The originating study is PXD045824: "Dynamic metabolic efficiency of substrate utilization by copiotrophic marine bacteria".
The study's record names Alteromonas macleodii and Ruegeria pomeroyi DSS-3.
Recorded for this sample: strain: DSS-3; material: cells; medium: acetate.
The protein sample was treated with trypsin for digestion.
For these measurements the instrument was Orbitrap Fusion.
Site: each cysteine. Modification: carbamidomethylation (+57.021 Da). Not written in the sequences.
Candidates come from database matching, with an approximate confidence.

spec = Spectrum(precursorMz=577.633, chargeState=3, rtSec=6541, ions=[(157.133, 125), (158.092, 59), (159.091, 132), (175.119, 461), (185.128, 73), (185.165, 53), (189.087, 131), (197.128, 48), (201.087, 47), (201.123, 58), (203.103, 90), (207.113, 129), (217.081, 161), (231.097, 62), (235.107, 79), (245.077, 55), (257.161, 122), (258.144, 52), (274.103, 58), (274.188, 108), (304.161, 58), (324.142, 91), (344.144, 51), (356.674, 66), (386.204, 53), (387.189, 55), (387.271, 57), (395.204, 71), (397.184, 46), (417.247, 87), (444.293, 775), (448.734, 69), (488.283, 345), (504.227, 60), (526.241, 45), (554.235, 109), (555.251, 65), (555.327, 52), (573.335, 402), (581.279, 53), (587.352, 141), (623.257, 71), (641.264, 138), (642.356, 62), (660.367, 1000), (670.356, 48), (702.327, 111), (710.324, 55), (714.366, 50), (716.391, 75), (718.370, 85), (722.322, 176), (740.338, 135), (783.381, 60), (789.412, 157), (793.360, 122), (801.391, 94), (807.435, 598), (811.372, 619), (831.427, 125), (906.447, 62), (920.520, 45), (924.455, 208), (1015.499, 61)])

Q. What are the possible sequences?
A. TEWHSVAIFSEGLVR
Chance of being right: 99%

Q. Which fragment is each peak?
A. int(AI-CO) at 157.133, y1-NH3 at 158.092, imm W at 159.091, y1 at 175.119, int(AI) at 185.128, int(SE-CO) at 189.087, a2 at 203.103, int(FS-CO) at 207.113, int(SE) at 217.081, b2 at 231.097, int(FS) at 235.107, y2-NH3 at 257.161, int(SVA) at 258.144, int(SEG) at 274.103, y2 at 274.188, int(SEGL) at 387.189, y3 at 387.271, int(HSVA) at 395.204, b7-H2O(2+) at 397.184, y4 at 444.293, a4 at 526.241, b4 at 554.235, y5-H2O at 555.327, y5 at 573.335, b5-H2O at 623.257, b5 at 641.264, y6-H2O at 642.356, y6 at 660.367, b6-H2O at 722.322, b6 at 740.338, a7 at 783.381, b7-H2O at 793.360, y7 at 807.435, b7 at 811.372, b8-H2O at 906.447, y8 at 920.520, b8 at 924.455
Looks chimeric with: VPTPCFVVDEVAIER, 3+, precursor 577.63. Ions: b2 at 197.128, y2 at 304.161, y3 at 417.247, y4 at 488.283, y5 at 587.352, b6 at 702.327, y6 at 716.391, b7 at 801.391